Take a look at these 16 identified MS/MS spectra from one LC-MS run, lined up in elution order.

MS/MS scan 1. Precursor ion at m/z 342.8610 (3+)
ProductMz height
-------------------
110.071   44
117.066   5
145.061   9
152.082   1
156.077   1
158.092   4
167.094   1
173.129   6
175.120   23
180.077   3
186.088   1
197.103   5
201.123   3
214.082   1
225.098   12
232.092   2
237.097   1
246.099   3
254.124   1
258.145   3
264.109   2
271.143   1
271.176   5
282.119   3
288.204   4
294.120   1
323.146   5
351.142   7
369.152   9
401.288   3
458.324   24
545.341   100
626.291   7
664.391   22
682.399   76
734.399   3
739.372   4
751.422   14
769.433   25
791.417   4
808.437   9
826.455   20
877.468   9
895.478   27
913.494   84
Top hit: ISGSHSGLIR
Confidence in the match: secure
Other possibilities: n/a
Modifications: none; Precursor error: -0.6 ppm; Matched intensity: 89%; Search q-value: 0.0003
Ions assigned: [(110.071, "imm(H)"), (117.066, "internal SG-CO"), (145.061, "internal SG"), (158.092, "y1-NH3"), (173.129, "a2"), (175.120, "y1"), (197.103, "internal SH-CO"), (201.123, "b2"), (214.082, "internal SGS-H2O"), (225.098, "internal SH"), (232.092, "internal SGS"), (258.145, "b3"), (264.109, "internal GSH-H2O"), (271.176, "y2-NH3"), (282.119, "internal GSH"), (288.204, "y2"), (369.152, "internal SGSH"), (401.288, "y3"), (545.341, "y5"), (626.291, "b7"), (664.391, "y6-H2O"), (682.399, "y6"), (739.372, "b8"), (751.422, "y7-H2O"), (769.433, "y7"), (808.437, "y8-H2O"), (826.455, "y8"), (895.478, "y9-H2O"), (913.494, "y9")]

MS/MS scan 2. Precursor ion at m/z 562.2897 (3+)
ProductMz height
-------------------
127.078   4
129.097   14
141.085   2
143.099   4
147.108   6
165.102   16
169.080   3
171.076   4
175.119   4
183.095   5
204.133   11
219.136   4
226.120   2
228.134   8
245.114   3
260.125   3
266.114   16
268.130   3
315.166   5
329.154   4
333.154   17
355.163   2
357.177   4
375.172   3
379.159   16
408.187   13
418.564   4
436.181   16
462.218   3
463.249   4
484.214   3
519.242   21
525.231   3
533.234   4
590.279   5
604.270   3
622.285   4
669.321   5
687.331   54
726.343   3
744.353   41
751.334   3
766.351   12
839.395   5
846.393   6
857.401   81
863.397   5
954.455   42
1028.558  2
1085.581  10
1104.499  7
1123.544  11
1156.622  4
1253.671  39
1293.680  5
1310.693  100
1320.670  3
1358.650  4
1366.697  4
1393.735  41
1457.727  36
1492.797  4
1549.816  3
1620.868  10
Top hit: AGVM[+15.9949]GPAGSRGATGPAGVR
Confidence in the match: probable
Other possibilities: n/a
Modifications: oxidation on M4; Precursor error: -0.1 ppm; Matched intensity: 33%; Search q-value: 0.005
Ions assigned: [(175.119, "y1"), (226.120, "internal GPA"), (228.134, "b3"), (375.172, "b4"), (669.321, "b16-NH3^2+"), (1028.558, "y11"), (1085.581, "y12"), (1156.622, "y13"), (1253.671, "y14"), (1310.693, "y15"), (1393.735, "y16-CH4SO"), (1457.727, "y16"), (1492.797, "y17-CH4SO"), (1549.816, "y18-CH4SO")]

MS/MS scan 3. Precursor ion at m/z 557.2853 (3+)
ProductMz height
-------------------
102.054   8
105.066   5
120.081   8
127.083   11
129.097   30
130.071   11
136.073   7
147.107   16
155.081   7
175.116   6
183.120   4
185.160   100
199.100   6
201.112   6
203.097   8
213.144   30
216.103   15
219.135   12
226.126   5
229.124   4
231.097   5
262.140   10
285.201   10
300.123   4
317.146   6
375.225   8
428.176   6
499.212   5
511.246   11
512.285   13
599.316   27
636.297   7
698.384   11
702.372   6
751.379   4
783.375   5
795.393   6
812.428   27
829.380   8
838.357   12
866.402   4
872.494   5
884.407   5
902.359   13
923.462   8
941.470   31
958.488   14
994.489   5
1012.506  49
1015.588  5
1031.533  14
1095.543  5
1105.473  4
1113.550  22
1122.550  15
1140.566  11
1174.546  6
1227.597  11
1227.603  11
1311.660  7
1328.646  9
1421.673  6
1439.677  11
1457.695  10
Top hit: VIETSQAENVSHLDK
Confidence in the match: secure
Other possibilities: n/a
Modifications: none; Precursor error: +1.3 ppm; Matched intensity: 36%; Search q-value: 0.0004
Ions assigned: [(102.054, "imm(E)"), (262.140, "y2"), (317.146, "internal TSQ"), (375.225, "y3"), (512.285, "y4"), (599.316, "y5"), (698.384, "y6"), (795.393, "y7-NH3"), (812.428, "y7"), (923.462, "y8-H2O"), (941.470, "y8"), (994.489, "y9-H2O"), (1012.506, "y9"), (1122.550, "y10-H2O"), (1140.566, "y10"), (1227.597, "y11"), (1328.646, "y12"), (1439.677, "y13-H2O"), (1457.695, "y13")]

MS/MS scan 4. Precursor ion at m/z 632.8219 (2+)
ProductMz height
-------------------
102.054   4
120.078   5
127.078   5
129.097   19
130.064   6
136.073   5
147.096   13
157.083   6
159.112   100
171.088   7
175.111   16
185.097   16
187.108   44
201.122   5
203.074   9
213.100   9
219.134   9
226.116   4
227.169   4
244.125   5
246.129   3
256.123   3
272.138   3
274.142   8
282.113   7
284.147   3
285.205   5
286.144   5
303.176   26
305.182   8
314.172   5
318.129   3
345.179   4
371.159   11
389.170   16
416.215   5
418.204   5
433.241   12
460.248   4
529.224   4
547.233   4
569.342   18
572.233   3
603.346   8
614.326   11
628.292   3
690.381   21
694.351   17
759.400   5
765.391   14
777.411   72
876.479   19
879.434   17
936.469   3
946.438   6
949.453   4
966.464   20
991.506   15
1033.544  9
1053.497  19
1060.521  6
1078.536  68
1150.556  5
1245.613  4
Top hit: SVSDVSSAVQSAK
Confidence in the match: secure
Other possibilities: n/a
Modifications: none; Precursor error: -1.1 ppm; Matched intensity: 53%; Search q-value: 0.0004
Ions assigned: [(159.112, "a2"), (187.108, "b2"), (201.122, "y2-NH3"), (274.142, "b3"), (305.182, "y3"), (345.179, "internal VSSA"), (371.159, "b4-H2O"), (389.170, "b4"), (416.215, "y4-NH3"), (433.241, "y4"), (603.346, "y6"), (690.381, "y7"), (759.400, "y8-H2O"), (777.411, "y8"), (876.479, "y9"), (991.506, "y10"), (1060.521, "y11-H2O"), (1078.536, "y11")]

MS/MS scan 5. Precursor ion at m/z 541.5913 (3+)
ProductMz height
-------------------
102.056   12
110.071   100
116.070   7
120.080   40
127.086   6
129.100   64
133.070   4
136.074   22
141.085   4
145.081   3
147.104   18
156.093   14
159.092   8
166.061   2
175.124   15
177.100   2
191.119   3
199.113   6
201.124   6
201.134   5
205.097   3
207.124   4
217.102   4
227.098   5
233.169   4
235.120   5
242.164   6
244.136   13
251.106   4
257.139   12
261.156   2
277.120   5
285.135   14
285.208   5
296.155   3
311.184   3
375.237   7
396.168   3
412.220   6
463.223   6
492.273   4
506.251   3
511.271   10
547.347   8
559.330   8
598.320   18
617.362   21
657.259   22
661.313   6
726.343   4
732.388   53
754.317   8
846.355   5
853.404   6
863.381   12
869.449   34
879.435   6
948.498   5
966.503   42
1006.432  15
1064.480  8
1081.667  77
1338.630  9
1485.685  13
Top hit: HFEENPHDLESLR
Confidence in the match: secure
Other possibilities: n/a
Modifications: none; Precursor error: +2.2 ppm; Matched intensity: 49%; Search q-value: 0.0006
Ions assigned: [(102.056, "imm(E)"), (110.071, "imm(H)"), (120.080, "imm(F)"), (201.124, "internal SL"), (207.124, "internal PH-CO"), (235.120, "internal PH"), (257.139, "a2"), (277.120, "internal FE"), (285.135, "b2"), (375.237, "y3"), (396.168, "b3-H2O"), (617.362, "y5"), (657.259, "b5"), (732.388, "y6"), (754.317, "b6"), (869.449, "y7"), (948.498, "y8-H2O"), (966.503, "y8"), (1338.630, "y11"), (1485.685, "y12")]

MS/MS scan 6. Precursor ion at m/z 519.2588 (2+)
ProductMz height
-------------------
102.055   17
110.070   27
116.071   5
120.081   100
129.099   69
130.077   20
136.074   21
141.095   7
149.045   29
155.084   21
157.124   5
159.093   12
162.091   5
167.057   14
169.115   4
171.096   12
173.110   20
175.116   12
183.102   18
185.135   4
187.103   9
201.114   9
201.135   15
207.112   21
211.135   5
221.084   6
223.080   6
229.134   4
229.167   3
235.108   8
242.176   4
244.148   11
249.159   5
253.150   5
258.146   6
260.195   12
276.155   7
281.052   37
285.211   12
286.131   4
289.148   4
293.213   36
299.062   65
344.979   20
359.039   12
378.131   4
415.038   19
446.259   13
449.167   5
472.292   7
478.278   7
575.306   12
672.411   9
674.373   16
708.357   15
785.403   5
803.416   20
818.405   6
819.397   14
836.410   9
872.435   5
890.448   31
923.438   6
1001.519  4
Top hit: FSEVEGLEK
Confidence in the match: secure
Other possibilities: n/a
Modifications: none; Precursor error: -4.5 ppm; Matched intensity: 27%; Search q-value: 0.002
Ions assigned: [(102.055, "imm(E)"), (120.081, "imm(F)"), (207.112, "a2"), (235.108, "b2"), (258.146, "y2-H2O"), (276.155, "y2"), (446.259, "y4"), (575.306, "y5"), (674.373, "y6"), (785.403, "y7-H2O"), (803.416, "y7"), (872.435, "y8-H2O"), (890.448, "y8")]

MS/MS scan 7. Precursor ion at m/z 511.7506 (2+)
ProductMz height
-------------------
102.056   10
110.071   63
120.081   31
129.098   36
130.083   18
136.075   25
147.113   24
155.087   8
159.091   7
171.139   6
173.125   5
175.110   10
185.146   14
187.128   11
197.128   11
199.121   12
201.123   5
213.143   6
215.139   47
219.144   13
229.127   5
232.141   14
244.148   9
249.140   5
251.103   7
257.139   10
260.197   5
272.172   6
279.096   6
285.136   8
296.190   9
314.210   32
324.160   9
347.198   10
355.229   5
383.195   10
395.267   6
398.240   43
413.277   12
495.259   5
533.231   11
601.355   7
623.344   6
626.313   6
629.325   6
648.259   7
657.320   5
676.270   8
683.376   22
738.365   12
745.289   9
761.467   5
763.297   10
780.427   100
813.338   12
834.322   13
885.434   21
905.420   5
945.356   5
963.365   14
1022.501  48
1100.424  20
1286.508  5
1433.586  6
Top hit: HFDFESLK
Confidence in the match: probable
Other possibilities: HFDFDTLK (outside chance)
The evidence is split between these peptides.
Modifications: none; Precursor error: -0.2 ppm; Matched intensity: 23%; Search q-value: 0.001
Ions assigned (best match): [(102.056, "imm(E)"), (110.071, "imm(H)"), (120.081, "imm(F)"), (147.113, "y1"), (257.139, "a2"), (260.197, "y2"), (285.136, "b2"), (623.344, "y5"), (676.270, "b5"), (738.365, "y6"), (745.289, "b6-H2O"), (763.297, "b6"), (885.434, "y7")]

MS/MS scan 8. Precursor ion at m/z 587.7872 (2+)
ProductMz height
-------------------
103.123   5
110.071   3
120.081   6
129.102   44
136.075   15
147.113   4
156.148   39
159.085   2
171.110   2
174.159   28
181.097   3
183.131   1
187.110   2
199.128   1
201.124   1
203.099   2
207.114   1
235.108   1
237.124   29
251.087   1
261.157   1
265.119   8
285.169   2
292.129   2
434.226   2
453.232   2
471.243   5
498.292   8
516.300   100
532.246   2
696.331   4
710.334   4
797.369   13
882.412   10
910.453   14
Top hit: TYLSFEDATK
Confidence in the match: secure
Other possibilities: n/a
Modifications: none; Precursor error: +3.8 ppm; Matched intensity: 38%; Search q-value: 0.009
Ions assigned: [(120.081, "imm(F)"), (129.102, "y1-H2O"), (136.075, "imm(Y)"), (147.113, "y1"), (237.124, "a2"), (265.119, "b2"), (434.226, "y4"), (710.334, "y6"), (797.369, "y7"), (910.453, "y8")]

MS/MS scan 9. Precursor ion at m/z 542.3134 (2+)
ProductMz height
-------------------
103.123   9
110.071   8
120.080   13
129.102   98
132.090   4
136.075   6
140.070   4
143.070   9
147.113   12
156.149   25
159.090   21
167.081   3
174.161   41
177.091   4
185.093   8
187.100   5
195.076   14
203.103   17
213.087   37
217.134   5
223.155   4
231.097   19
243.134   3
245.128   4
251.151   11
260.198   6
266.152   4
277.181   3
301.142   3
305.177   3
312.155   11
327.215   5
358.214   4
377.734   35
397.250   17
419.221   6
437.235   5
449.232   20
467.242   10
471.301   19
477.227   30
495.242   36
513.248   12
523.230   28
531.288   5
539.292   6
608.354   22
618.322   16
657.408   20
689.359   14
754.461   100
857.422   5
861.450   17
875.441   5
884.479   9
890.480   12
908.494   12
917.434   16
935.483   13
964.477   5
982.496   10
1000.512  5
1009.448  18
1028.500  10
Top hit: ETVPFLHLK
Confidence in the match: secure
Other possibilities: n/a
Modifications: none; Precursor error: -0.2 ppm; Matched intensity: 42%; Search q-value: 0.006
Ions assigned: [(110.071, "imm(H)"), (120.080, "imm(F)"), (129.102, "y1-H2O"), (147.113, "y1"), (203.103, "a2"), (213.087, "b2-H2O"), (231.097, "b2"), (260.198, "y2"), (312.155, "b3-H2O"), (358.214, "internal PFL"), (377.734, "y6^2+"), (608.354, "internal PFLHL"), (657.408, "y5"), (754.461, "y6")]

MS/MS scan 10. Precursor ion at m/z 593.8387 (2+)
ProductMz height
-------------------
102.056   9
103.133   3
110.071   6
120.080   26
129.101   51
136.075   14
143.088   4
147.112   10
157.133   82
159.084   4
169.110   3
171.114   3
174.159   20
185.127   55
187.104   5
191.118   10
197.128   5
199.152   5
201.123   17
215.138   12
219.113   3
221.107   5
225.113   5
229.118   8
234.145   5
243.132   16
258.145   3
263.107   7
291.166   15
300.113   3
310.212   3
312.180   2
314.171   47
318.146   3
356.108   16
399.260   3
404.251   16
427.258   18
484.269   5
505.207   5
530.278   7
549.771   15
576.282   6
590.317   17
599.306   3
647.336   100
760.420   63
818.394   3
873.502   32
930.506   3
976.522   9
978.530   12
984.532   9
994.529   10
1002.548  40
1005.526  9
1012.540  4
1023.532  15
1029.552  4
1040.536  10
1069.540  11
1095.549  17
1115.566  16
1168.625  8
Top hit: AIELIGGELGSK
Confidence in the match: secure
Other possibilities: n/a
Modifications: none; Precursor error: +2.0 ppm; Matched intensity: 63%; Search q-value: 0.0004
Ions assigned: [(102.056, "imm(E)"), (129.101, "y1-H2O"), (147.112, "y1"), (157.133, "a2"), (171.114, "internal IG"), (185.127, "b2"), (215.138, "internal IE-CO"), (234.145, "y2"), (243.132, "internal IE"), (258.145, "internal LGS"), (291.166, "y3"), (314.171, "b3"), (399.260, "a4"), (404.251, "y4"), (427.258, "b4"), (590.317, "y6"), (647.336, "y7"), (760.420, "y8"), (873.502, "y9"), (984.532, "y10-H2O"), (1002.548, "y10")]

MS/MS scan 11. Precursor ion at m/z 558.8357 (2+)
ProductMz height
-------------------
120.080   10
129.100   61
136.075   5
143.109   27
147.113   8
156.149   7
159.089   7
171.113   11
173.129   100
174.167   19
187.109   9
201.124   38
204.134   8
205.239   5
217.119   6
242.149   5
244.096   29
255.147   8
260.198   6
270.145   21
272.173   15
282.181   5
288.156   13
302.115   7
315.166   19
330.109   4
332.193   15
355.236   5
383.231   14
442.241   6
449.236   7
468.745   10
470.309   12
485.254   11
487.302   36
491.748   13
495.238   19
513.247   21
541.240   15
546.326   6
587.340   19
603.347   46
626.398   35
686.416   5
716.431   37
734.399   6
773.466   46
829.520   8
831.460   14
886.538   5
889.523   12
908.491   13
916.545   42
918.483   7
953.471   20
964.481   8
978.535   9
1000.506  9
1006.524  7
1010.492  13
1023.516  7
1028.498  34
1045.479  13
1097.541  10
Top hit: SISLLGTIQGK
Confidence in the match: secure
Other possibilities: n/a
Modifications: none; Precursor error: +1.6 ppm; Matched intensity: 36%; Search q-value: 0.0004
Ions assigned: [(147.113, "y1"), (173.129, "a2"), (187.109, "y2-NH3"), (201.124, "b2"), (204.134, "y2"), (270.145, "b3-H2O"), (288.156, "b3"), (315.166, "y3-NH3"), (332.193, "y3"), (383.231, "b4-H2O"), (546.326, "y5"), (603.347, "y6"), (716.431, "y7"), (829.520, "y8"), (916.545, "y9")]

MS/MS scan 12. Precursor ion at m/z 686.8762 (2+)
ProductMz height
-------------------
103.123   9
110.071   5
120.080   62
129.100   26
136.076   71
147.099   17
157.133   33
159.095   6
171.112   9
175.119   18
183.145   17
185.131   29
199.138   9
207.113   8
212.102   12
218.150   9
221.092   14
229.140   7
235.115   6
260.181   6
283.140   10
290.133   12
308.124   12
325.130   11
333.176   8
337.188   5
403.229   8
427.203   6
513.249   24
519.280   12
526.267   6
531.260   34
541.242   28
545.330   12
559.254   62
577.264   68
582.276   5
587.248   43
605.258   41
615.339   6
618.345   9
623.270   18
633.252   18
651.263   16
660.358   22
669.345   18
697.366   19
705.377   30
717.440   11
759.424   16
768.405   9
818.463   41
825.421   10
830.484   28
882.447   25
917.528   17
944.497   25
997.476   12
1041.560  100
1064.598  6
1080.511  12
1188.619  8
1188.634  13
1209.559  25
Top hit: AIFPNAVDGDLLK
Confidence in the match: secure
Other possibilities: n/a
Modifications: none; Precursor error: -1.4 ppm; Matched intensity: 25%; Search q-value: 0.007
Ions assigned: [(120.080, "imm(F)"), (157.133, "a2"), (185.131, "b2"), (283.140, "internal PNA"), (526.267, "b5-NH3"), (545.330, "y5"), (660.358, "y6"), (759.424, "y7"), (944.497, "y9"), (1041.560, "y10"), (1188.619, "y11")]

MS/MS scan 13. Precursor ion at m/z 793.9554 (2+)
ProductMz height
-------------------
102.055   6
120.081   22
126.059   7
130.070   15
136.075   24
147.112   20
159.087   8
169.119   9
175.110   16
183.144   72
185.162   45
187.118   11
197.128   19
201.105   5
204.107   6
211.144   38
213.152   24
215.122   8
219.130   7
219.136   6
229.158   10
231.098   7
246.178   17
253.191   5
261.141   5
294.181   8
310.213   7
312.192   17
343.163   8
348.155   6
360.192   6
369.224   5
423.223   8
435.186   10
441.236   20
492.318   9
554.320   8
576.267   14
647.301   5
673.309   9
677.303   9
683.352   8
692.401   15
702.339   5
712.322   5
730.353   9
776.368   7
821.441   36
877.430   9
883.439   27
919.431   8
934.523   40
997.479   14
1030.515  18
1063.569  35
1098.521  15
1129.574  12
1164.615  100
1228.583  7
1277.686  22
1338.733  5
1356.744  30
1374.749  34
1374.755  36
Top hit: IVPLTEIEAEFVVK
Confidence in the match: secure
Other possibilities: n/a
Modifications: none; Precursor error: -0.3 ppm; Matched intensity: 52%; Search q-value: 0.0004
Ions assigned: [(102.055, "imm(E)"), (120.081, "imm(F)"), (147.112, "y1"), (185.162, "a2"), (197.128, "internal VP"), (211.144, "internal PL"), (229.158, "y2-NH3"), (231.098, "internal TE"), (246.178, "y2"), (294.181, "internal PLT-H2O"), (310.213, "b3"), (312.192, "internal PLT"), (348.155, "internal AEF"), (441.236, "internal PLTE"), (492.318, "y4"), (554.320, "internal PLTEI"), (692.401, "y6"), (821.441, "y7"), (934.523, "y8"), (1063.569, "y9"), (1164.615, "y10"), (1356.744, "y12-H2O"), (1374.749, "y12")]

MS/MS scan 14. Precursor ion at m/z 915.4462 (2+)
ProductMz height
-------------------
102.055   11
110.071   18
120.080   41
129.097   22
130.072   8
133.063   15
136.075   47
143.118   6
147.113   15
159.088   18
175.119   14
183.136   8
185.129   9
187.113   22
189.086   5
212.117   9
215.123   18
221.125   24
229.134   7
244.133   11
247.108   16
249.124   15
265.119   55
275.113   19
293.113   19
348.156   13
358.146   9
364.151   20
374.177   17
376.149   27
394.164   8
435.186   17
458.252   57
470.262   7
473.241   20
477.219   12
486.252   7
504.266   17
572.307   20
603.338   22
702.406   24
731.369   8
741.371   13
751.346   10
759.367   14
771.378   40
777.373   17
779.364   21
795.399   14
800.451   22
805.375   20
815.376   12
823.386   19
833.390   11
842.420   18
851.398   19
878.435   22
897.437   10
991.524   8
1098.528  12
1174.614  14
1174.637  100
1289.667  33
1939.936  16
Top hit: EYTFDPEFVVVELDK
Confidence in the match: secure
Other possibilities: n/a
Modifications: none; Precursor error: +0.4 ppm; Matched intensity: 42%; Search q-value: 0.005
Ions assigned: [(102.055, "a1"), (120.080, "imm(F)"), (136.075, "imm(Y)"), (147.113, "y1"), (244.133, "y2-H2O"), (265.119, "a2"), (293.113, "b2"), (364.151, "internal TFD"), (376.149, "b3-H2O"), (394.164, "b3"), (473.241, "internal PEFV"), (486.252, "y4-H2O"), (504.266, "y4"), (572.307, "internal PEFVV"), (603.338, "y5"), (702.406, "y6"), (842.420, "y14-NH3^2+"), (1174.637, "y10"), (1289.667, "y11")]

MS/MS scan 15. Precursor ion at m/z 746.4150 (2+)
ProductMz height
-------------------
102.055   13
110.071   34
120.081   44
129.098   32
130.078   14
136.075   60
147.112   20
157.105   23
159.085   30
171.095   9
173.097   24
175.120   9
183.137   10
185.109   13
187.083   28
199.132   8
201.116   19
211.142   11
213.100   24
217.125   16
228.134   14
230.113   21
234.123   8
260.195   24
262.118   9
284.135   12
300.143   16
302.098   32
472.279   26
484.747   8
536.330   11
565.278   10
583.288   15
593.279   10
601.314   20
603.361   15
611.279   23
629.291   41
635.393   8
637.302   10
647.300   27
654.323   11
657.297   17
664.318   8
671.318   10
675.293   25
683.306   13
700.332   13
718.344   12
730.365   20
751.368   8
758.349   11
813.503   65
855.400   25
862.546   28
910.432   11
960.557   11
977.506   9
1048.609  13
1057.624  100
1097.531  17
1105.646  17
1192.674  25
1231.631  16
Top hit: DALSGWGAVVYIIK
Confidence in the match: secure
Other possibilities: n/a
Modifications: none; Precursor error: +1.4 ppm; Matched intensity: 15%; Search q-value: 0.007
Ions assigned: [(136.075, "imm(Y)"), (147.112, "y1"), (260.195, "y2"), (758.349, "b8"), (862.546, "y8"), (1048.609, "y9"), (1105.646, "y10"), (1192.674, "y11")]

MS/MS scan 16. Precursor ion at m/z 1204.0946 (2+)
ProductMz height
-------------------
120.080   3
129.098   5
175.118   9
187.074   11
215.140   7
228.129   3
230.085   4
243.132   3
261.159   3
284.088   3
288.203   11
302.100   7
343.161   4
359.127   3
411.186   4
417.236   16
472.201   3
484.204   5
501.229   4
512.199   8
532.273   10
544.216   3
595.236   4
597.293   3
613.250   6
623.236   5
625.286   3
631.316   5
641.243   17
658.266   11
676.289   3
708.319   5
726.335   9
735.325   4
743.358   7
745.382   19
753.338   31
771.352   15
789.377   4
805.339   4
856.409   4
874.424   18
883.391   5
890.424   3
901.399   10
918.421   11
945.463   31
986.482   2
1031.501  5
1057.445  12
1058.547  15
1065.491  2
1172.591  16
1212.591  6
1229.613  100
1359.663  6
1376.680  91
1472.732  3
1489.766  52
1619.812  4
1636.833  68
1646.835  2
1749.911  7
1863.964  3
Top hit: EIGEDNIFLFGNLAENVDELR
Confidence in the match: secure
Other possibilities: n/a
Modifications: none; Precursor error: +1.8 ppm; Matched intensity: 82%; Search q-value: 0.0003
Ions assigned: [(120.080, "imm(F)"), (175.118, "y1"), (215.140, "a2"), (243.132, "b2"), (261.159, "internal IF"), (284.088, "internal GED-H2O"), (288.203, "y2"), (302.100, "internal GED"), (343.161, "internal DNI"), (411.186, "b4-H2O"), (472.201, "internal EDNI"), (532.273, "y4"), (641.243, "b6-NH3"), (658.266, "b6"), (743.358, "a7"), (745.382, "y6"), (753.338, "b7-H2O"), (771.352, "b7"), (856.409, "y7-H2O"), (874.424, "y7"), (890.424, "a8"), (901.399, "b8-NH3"), (918.421, "b8"), (945.463, "y8"), (1031.501, "b9"), (1058.547, "y9"), (1172.591, "y10"), (1212.591, "y11-NH3"), (1229.613, "y11"), (1359.663, "y12-NH3"), (1376.680, "y12"), (1472.732, "y13-NH3"), (1489.766, "y13"), (1619.812, "y14-NH3"), (1636.833, "y14"), (1749.911, "y15"), (1863.964, "y16")]

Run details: Enzyme used for proteolysis: trypsin.